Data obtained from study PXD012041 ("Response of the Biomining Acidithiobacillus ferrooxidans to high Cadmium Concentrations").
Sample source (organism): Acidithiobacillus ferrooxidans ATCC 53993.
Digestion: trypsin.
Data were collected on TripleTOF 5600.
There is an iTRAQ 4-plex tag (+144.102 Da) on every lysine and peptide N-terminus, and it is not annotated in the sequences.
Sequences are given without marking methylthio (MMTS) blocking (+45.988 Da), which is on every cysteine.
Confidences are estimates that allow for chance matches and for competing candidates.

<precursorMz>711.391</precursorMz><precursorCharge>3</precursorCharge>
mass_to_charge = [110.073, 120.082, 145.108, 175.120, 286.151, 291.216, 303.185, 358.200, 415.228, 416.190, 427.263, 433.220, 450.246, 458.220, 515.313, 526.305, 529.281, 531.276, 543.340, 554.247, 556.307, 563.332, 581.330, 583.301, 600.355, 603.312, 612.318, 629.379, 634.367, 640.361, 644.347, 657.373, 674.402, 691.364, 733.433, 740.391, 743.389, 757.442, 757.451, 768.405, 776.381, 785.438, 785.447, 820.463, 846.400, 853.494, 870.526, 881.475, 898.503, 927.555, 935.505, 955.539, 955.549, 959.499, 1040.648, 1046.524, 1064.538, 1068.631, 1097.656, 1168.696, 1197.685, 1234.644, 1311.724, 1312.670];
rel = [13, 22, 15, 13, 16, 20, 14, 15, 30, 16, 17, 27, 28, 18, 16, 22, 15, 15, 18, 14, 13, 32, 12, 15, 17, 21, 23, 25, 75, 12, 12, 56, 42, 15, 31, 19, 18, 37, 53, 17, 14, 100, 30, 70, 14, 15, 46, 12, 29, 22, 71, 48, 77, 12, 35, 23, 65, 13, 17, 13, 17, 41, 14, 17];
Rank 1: RLEGGQLGLEDSVALFQR
Certainty: high, 99%
Formula: C90[13C]3H154N27[15N]O29
Calculated monoisotopic mass: 2131.1508 Da
Bonds covered: 14 of 17
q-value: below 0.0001
Protein: Exodeoxyribonuclease 7 small subunit (xseB, A0A2W1KBR4)
Residues: 27-44
Taxon: Acidithiobacillus ferrooxidans
Neutral mass: 2131.151 Da
Residues the ladder does not order: R1-E3, F16-Q17
Matched peaks: 785.438 b6, 634.367 y5, 935.505 y8, 820.463 y7, 1064.538 y9, 657.373 b5, 955.539 b8, 1234.644 y11, 757.442 a6, 563.332 y4, 733.433 y6, 450.246 y3, 433.220 y3-NH3, 1046.524 y9-H2O, 120.082 immonium F, 927.555 a8, 526.305 b3-NH3, 543.340 b3, 1197.685 b10, 600.355 b4, 768.405 b6-NH3, 286.151 y2-NH3, 145.108 intact tag, 691.364 b12-H2O++, 175.120 y1, 1068.631 b9, 640.361 b5-NH3